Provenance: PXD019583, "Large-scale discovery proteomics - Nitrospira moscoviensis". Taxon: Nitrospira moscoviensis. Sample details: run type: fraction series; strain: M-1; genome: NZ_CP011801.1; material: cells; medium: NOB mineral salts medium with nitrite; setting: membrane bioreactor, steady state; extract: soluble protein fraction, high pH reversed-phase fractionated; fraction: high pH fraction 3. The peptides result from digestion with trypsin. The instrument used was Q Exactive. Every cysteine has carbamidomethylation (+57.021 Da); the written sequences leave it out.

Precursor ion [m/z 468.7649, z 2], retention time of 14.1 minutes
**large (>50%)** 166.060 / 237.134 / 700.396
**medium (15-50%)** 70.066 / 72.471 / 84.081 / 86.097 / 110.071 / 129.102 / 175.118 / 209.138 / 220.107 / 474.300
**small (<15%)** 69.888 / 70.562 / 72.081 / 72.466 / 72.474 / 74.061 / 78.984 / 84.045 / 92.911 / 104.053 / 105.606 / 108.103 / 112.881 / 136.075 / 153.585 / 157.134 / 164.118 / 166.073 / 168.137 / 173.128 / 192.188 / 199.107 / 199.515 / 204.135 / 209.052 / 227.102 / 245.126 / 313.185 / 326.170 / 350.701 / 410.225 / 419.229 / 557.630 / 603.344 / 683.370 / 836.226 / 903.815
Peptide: VHPEVLSR - 0.99
Mods: none | Theoretical neutral mass: 935.5189 Da | Matched intensity: 57% | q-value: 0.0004 | Protein match: uroporphyrinogen-III C-methyltransferase (cobA, A0A0K2GAM7) | Position in protein: 75-82 | Residues whose order the peaks leave open: V5-S7
Interpreted peaks: 175.12 [y1]; 474.30 [y4]; 603.34 [y5]; 700.40 [y6]; 350.70 [y6 2+]; 419.23 [y7 2+]; 237.13 [b2]; 245.13 [y2-NH3]; 683.37 [y6-NH3]; 410.23 [y7-H2O 2+]; 209.14 [a2]; 199.11 [internal PE-CO]; 227.10 [internal PE]; 326.17 [internal PEV]; 70.07 [imm(P)]; 72.08 [imm(V)]; 84.05 [imm(E-H2O)]; 86.10 [imm(L/I)]; 110.07 [imm(H)]